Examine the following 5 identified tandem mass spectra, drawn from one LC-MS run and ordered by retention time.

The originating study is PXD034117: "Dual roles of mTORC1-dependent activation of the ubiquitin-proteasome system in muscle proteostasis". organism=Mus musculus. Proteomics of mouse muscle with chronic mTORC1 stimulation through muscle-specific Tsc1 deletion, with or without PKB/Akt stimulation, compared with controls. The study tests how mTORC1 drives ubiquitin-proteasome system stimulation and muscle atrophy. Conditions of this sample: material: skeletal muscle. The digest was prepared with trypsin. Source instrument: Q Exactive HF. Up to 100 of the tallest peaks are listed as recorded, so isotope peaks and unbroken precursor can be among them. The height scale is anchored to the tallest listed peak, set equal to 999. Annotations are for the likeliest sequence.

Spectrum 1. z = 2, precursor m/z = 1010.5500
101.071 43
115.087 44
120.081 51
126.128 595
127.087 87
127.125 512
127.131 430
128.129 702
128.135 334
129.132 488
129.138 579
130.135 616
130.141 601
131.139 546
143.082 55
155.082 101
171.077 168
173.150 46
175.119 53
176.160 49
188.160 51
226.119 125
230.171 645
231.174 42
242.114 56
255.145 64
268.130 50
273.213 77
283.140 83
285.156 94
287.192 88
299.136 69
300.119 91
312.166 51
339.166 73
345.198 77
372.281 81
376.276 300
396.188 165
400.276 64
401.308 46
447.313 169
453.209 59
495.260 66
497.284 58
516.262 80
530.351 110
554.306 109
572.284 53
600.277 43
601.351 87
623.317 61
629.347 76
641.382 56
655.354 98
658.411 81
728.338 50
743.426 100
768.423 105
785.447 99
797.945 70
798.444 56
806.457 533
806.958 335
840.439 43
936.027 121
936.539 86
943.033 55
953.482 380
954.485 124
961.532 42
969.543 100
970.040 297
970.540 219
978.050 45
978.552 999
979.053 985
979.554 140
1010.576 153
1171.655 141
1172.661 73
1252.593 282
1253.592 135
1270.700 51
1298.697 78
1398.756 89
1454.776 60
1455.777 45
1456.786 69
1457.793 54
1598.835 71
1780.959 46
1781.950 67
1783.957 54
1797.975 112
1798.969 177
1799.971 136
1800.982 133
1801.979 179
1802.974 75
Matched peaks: 376.276 y1 +K[TMT6plex]; 447.313 y2 +A; 345.198 b1 +[TMT6plex]-D; 516.262 b3 +NG; 629.347 b4 +I; 785.447 b5 +R; 1298.697 b10; 530.351 y3-CH4SO; 658.411 y4-CH4SO; 1171.655 y9-CH4SO; 768.423 b5-NH3; 601.351 a4; 1270.700 a10; 978.552 p-CH4SO++; 101.071 imm Q; 230.171 intact tag; 126.128 tag reporter; 127.125 tag reporter; 127.131 tag reporter; 128.129 tag reporter; 128.135 tag reporter; 129.132 tag reporter; 129.138 tag reporter; 130.135 tag reporter; 130.141 tag reporter; 131.139 tag reporter; 231.174 intact tag 13C; 979.053 p-CH4SO++ 13C; 979.554 p-CH4SO++ 13C2; 1172.661 y9-CH4SO 13C
Peptide candidates:
1) [TMT6plex]-DNGIRPSSLEQM[Oxidation]AK[TMT6plex] [fairly confident, 90%]
Calculated mass: 2019.0825 Da
Bond coverage: 7 of 13

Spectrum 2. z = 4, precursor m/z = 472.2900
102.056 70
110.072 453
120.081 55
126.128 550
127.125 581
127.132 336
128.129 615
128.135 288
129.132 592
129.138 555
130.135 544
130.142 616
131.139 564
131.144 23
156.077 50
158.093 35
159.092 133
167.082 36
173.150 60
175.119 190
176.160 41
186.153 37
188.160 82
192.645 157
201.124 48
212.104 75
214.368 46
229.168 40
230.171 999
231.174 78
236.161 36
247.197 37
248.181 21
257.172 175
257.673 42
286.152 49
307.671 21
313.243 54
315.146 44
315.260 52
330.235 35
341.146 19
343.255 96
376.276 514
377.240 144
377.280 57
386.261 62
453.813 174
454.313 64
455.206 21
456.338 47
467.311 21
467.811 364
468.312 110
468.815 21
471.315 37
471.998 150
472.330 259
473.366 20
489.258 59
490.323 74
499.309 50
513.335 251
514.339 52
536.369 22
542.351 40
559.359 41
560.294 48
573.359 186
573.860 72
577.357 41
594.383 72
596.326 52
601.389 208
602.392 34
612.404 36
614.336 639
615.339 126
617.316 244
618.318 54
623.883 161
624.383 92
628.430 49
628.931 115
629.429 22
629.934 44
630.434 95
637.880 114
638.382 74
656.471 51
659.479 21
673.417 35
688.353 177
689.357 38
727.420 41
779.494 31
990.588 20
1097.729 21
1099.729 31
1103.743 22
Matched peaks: 376.276 y1 +K[TMT6plex]; 513.335 y2 +H; 257.172 y2++; 612.404 y3 +V; 377.240 b1 +[TMT6plex]-F; 490.323 b2 +I; 577.357 b3 +S; 467.811 b4++ +K[TMT6plex]; 573.359 b6++ +PN; 637.880 b7++ +E; 341.146 int. PNE; 542.351 int. SK[TMT6plex]P; 102.056 imm E; 110.072 imm H; 120.081 imm F; 230.171 intact tag; 126.128 tag reporter; 127.125 tag reporter; 127.132 tag reporter; 128.129 tag reporter; 128.135 tag reporter; 129.132 tag reporter; 129.138 tag reporter; 130.135 tag reporter; 130.142 tag reporter; 131.139 tag reporter; 131.144 tag reporter; 231.174 intact tag 13C; 257.673 y2++ 13C; 377.280 y1 13C; 468.312 b4++ 13C; 468.815 b4++ 13C2; 514.339 y2 13C; 573.860 b6++ 13C; 638.382 b7++ 13C
Peptide candidates:
1) [TMT6plex]-FISK[TMT6plex]PNEVHK[TMT6plex] [fairly confident, 90%]
Calculated mass: 1885.1394 Da
Bond coverage: 8 of 9

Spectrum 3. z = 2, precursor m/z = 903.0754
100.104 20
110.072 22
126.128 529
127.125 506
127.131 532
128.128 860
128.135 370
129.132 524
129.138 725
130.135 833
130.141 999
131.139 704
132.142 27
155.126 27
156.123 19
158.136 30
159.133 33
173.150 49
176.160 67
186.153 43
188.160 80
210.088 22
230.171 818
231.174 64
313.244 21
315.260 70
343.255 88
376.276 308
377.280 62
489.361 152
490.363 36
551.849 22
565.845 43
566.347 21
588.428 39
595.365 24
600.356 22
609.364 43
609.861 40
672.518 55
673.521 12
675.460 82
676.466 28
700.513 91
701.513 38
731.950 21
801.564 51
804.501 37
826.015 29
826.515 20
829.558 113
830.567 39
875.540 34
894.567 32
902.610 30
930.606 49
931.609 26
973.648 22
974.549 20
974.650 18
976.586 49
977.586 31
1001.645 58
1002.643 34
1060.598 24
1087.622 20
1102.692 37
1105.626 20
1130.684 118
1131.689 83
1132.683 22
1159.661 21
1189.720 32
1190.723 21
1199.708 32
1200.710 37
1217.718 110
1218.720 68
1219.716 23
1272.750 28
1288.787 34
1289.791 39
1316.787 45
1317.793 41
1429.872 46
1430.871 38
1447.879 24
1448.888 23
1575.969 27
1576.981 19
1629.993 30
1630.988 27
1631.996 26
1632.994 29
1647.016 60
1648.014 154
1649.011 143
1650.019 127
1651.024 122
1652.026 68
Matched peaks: 376.276 y1 +K[TMT6plex]; 489.361 y2 +L; 588.428 y3 +V; 675.460 y4 +S; 804.501 y5 +E; 875.540 y6 +A; 976.586 y7 +T; 1105.626 y8 +E; 731.950 y9++ +K[TMT6plex]; 343.255 b1 +[TMT6plex]-L; 700.513 b2 +K[TMT6plex]; 829.558 b3 +E; 930.606 b4 +T; 1001.645 b5 +A; 1130.684 b6 +E; 565.845 b6++; 1217.718 b7 +S; 609.364 b7++; 1316.787 b8 +V; 1429.872 b9 +L; 1087.622 y8-H2O; 1199.708 b7-H2O; 600.356 b7-H2O++; 315.260 a1; 672.518 a2; 801.564 a3; 902.610 a4; 973.648 a5; 1102.692 a6; 1189.720 a7; 1288.787 a8; 894.567 p-NH3++; 230.171 intact tag; 126.128 tag reporter; 127.125 tag reporter; 127.131 tag reporter; 128.128 tag reporter; 128.135 tag reporter; 129.132 tag reporter; 129.138 tag reporter; 130.135 tag reporter; 130.141 tag reporter; 131.139 tag reporter; 132.142 tag reporter 13C; 231.174 intact tag 13C; 377.280 y1 13C; 490.363 y2 13C; 566.347 b6++ 13C; 609.861 b7++ 13C; 673.521 a2 13C; 676.466 y4 13C; 701.513 b2 13C; 830.567 b3 13C; 931.609 b4 13C; 974.650 a5 13C; 977.586 y7 13C; 1002.643 b5 13C; 1131.689 b6 13C; 1132.683 b6 13C2; 1190.723 a7 13C; 1200.710 b7-H2O 13C; 1218.720 b7 13C; 1219.716 b7 13C2; 1289.791 a8 13C; 1317.793 b8 13C; 1430.871 b9 13C
Peptide candidates:
1) [TMT6plex]-LK[TMT6plex]ETAESVLK[TMT6plex] [confident, 99%]
Calculated mass: 1804.1278 Da
Bond coverage: 9 of 9

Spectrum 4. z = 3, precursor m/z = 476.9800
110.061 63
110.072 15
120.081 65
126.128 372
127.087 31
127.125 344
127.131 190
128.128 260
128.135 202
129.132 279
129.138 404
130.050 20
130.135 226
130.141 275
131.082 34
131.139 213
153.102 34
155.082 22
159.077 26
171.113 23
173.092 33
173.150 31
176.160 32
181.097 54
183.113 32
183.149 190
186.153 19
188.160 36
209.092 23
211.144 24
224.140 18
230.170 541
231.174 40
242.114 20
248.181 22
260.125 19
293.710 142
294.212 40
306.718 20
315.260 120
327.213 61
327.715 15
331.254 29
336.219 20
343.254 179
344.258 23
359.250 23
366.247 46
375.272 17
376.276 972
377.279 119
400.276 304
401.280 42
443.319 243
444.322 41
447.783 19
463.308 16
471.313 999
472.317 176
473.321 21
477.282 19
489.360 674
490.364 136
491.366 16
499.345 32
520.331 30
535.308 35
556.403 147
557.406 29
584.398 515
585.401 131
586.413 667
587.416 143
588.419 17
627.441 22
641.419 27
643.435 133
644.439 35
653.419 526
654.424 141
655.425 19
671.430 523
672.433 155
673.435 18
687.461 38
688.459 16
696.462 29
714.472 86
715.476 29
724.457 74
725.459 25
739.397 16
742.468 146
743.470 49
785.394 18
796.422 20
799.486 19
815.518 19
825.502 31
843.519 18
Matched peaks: 376.276 y1 +K[TMT6plex]; 489.360 y2 +L; 586.413 y3 +P; 293.710 y3++; 687.461 y4 +T; 343.254 b1 +[TMT6plex]-I; 400.276 b2 +G; 471.313 b3 +A; 584.398 b4 +L; 671.430 b5 +S; 742.468 b6 +A; 843.519 b7 +T; 359.250 y1-NH3; 653.419 b5-H2O; 724.457 b6-H2O; 825.502 b7-H2O; 315.260 a1; 443.319 a3; 556.403 a4; 643.435 a5; 714.472 a6; 815.518 a7; 131.082 int. SA-CO; 155.082 int. AT-H2O; 159.077 int. SA; 173.092 int. AT; 183.149 int. PL-CO; 211.144 int. PL; 242.114 int. SAT-H2O; 260.125 int. SAT; 230.170 intact tag; 126.128 tag reporter; 127.125 tag reporter; 127.131 tag reporter; 128.128 tag reporter; 128.135 tag reporter; 129.132 tag reporter; 129.138 tag reporter; 130.135 tag reporter; 130.141 tag reporter; 131.139 tag reporter; 231.174 intact tag 13C; 294.212 y3++ 13C; 344.258 b1 13C; 377.279 y1 13C; 401.280 b2 13C; 444.322 a3 13C; 472.317 b3 13C; 473.321 b3 13C2; 490.364 y2 13C; 491.366 y2 13C2; 557.406 a4 13C; 585.401 b4 13C; 587.416 y3 13C; 588.419 y3 13C2; 644.439 a5 13C; 654.424 b5-H2O 13C; 655.425 b5-H2O 13C2; 672.433 b5 13C; 673.435 b5 13C2; 688.459 y4 13C; 715.476 a6 13C; 725.459 b6-H2O 13C; 743.470 b6 13C
Peptide candidates:
1) [TMT6plex]-IGALSATPLK[TMT6plex] [confident, 99%]
Calculated mass: 1427.9117 Da
Bond coverage: 9 of 9

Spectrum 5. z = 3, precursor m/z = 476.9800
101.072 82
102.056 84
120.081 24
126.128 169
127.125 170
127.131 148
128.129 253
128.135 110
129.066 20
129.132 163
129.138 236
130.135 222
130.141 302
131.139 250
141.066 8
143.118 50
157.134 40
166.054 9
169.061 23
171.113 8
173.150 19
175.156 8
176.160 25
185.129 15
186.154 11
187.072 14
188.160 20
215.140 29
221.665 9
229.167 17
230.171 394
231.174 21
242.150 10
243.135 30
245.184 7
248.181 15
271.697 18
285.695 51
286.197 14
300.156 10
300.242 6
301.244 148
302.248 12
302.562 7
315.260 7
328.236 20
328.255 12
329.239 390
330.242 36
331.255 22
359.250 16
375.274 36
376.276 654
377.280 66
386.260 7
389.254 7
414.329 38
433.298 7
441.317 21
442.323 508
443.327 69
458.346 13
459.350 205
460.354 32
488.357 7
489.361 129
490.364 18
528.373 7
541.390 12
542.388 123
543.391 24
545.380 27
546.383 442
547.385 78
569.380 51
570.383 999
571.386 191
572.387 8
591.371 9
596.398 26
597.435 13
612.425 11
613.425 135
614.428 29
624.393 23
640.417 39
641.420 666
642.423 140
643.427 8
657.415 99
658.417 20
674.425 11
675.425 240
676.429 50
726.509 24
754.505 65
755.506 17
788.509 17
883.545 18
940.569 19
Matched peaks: 376.276 y1 +K[TMT6plex]; 489.361 y2 +L; 245.184 y2++; 546.383 y3 +G; 675.425 y4 +E; 788.509 y5 +L; 329.239 b1 +[TMT6plex]-V; 442.323 b2 +L; 570.383 b3 +Q; 641.420 b4 +A; 754.505 b5 +L; 883.545 b6 +E; 940.569 b7 +G; 359.250 y1-NH3; 528.373 y3-H2O; 657.415 y4-H2O; 624.393 b4-NH3; 301.244 a1; 414.329 a2; 542.388 a3; 613.425 a4; 726.509 a5; 143.118 int. GL-CO; 157.134 int. AL-CO; 169.061 int. EG-H2O; 171.113 int. GL; 185.129 int. AL; 187.072 int. EG; 215.140 int. LE-CO; 242.150 int. LQ; 243.135 int. LE; 300.156 int. LEG; 101.072 imm Q; 102.056 imm E; 230.171 intact tag; 126.128 tag reporter; 127.125 tag reporter; 127.131 tag reporter; 128.129 tag reporter; 128.135 tag reporter; 129.132 tag reporter; 129.138 tag reporter; 130.135 tag reporter; 130.141 tag reporter; 131.139 tag reporter; 231.174 intact tag 13C; 302.248 a1 13C; 330.242 b1 13C; 377.280 y1 13C; 443.327 b2 13C; 490.364 y2 13C; 543.391 a3 13C; 547.385 y3 13C; 571.386 b3 13C; 572.387 b3 13C2; 614.428 a4 13C; 642.423 b4 13C; 643.427 b4 13C2; 658.417 y4-H2O 13C; 676.429 y4 13C; 755.506 b5 13C
Peptide candidates:
1) [TMT6plex]-VLQALEGLK[TMT6plex] [confident, 99%]
Calculated mass: 1427.9117 Da
Bond coverage: 8 of 8